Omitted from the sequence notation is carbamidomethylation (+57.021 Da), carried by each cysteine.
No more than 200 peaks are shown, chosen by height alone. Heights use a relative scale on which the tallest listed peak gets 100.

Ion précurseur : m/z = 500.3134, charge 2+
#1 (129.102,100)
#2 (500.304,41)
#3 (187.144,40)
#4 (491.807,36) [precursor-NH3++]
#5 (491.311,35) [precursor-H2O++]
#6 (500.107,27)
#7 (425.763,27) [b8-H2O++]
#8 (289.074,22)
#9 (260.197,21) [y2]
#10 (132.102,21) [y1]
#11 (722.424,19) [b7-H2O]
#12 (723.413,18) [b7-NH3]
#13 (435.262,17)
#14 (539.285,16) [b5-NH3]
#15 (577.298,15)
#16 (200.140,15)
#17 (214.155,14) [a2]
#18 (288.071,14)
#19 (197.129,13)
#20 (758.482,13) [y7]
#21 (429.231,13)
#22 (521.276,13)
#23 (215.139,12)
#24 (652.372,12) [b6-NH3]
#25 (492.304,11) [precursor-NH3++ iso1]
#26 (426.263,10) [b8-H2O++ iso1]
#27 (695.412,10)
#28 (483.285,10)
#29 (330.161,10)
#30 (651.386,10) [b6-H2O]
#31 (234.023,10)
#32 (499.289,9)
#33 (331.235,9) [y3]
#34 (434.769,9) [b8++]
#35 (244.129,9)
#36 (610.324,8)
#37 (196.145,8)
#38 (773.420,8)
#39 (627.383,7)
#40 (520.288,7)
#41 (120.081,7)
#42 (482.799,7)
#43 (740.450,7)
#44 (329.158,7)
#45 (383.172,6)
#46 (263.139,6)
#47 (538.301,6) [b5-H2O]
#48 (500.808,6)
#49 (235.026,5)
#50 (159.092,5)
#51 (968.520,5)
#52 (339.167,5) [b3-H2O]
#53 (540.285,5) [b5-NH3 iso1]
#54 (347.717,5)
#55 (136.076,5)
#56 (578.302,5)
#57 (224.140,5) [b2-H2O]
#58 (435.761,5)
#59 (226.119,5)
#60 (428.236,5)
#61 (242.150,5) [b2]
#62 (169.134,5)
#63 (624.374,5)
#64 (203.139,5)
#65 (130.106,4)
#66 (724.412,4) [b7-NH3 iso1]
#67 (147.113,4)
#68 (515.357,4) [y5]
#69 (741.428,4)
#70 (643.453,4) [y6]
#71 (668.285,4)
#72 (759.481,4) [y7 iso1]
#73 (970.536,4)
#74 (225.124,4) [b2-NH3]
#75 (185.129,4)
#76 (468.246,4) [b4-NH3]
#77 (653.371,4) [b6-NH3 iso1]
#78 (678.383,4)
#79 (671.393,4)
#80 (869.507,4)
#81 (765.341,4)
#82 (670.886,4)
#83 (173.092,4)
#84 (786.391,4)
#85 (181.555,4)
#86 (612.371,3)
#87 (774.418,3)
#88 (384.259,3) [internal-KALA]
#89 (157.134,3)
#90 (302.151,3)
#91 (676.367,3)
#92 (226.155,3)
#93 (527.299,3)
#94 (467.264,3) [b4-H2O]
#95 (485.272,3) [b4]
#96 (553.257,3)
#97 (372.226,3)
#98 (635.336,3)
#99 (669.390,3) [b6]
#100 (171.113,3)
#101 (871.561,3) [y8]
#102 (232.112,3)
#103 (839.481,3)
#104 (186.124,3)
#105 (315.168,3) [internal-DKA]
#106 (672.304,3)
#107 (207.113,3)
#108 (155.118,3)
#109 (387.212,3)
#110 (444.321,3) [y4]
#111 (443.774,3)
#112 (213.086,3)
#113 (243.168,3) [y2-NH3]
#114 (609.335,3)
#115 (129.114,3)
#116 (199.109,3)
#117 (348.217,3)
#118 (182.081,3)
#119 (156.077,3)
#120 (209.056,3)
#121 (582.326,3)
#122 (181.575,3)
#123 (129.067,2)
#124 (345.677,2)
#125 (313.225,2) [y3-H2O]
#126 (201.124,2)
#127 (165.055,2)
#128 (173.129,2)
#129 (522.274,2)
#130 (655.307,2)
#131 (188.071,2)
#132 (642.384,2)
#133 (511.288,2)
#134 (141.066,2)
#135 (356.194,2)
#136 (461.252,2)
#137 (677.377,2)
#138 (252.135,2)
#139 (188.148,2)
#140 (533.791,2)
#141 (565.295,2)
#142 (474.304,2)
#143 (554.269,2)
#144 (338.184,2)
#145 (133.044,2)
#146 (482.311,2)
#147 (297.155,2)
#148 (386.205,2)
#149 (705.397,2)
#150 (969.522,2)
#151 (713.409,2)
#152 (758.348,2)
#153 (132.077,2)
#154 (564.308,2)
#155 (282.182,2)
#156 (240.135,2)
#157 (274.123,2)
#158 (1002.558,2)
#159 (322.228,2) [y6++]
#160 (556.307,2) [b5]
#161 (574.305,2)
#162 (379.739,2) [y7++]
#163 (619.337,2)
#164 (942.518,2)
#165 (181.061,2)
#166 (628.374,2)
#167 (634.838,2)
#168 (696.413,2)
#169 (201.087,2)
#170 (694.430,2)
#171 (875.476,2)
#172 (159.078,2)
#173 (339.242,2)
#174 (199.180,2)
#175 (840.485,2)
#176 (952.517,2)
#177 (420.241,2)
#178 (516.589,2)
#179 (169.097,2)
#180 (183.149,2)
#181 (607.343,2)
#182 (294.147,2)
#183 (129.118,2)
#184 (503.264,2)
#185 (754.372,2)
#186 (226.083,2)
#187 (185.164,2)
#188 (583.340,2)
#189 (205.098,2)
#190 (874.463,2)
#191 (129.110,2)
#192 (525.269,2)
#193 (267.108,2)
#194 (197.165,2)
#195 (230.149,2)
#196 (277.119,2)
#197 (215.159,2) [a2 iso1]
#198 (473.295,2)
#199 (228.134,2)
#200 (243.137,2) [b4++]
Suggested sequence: QLDKALAKL 0.99
Molecular formula: C45H82N12O13 | Matched intensity: 31% | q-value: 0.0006 | From protein: LETM1 domain-containing protein 1 (LETMD1, Q6P1Q0) | Position in protein: 285-293 | Species: Homo sapiens | Peptide ends: one end was not made by the enzyme | Order not fixed by the main ion series: none

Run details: The sample was prepared from Homo sapiens. Protease: chymotrypsin. The peptide ions were fragmented by HCD; the mass spectrometer was Orbitrap Eclipse.